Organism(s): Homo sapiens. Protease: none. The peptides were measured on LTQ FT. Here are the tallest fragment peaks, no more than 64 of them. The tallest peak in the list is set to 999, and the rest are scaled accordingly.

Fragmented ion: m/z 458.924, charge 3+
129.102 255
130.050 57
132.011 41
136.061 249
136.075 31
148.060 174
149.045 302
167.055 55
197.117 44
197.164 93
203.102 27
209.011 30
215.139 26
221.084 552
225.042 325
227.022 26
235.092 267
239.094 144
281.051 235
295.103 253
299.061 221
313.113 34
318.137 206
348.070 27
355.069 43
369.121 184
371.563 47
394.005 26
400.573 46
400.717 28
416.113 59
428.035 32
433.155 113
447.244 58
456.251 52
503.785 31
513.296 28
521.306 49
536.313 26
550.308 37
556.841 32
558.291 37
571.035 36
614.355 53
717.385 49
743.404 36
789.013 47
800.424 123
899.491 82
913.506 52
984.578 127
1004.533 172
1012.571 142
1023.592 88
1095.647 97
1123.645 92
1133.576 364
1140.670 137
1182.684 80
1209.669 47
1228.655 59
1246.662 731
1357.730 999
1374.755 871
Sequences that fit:
1) KIETRDGKLVSE, probability 99%
Modifications: none
Formula: C58H103N17O21
Theoretical neutral mass: 1373.7514 Da
Share of listed intensity explained: 38%
Bonds covered: 9 of 11
Species: Homo sapiens
Measured neutral mass: 1373.750 Da
Peaks accounted for: y1-H2O+ 130.050 | y1+ 148.060 | y2+ 235.092 | b7++ 400.717 | y4+ 447.244 | b8-NH3++ 456.251 | b9++ 521.306 | y10-H2O++ 558.291 | b11++ 614.355 | b6+ 743.404 | b7+ 800.424 | y9+ 1004.533 | b9-H2O+ 1023.592 | b10-NH3+ 1123.645 | y10+ 1133.576 | b10+ 1140.670 | y11-H2O+ 1228.655 | y11+ 1246.662 | precursor+ 1374.755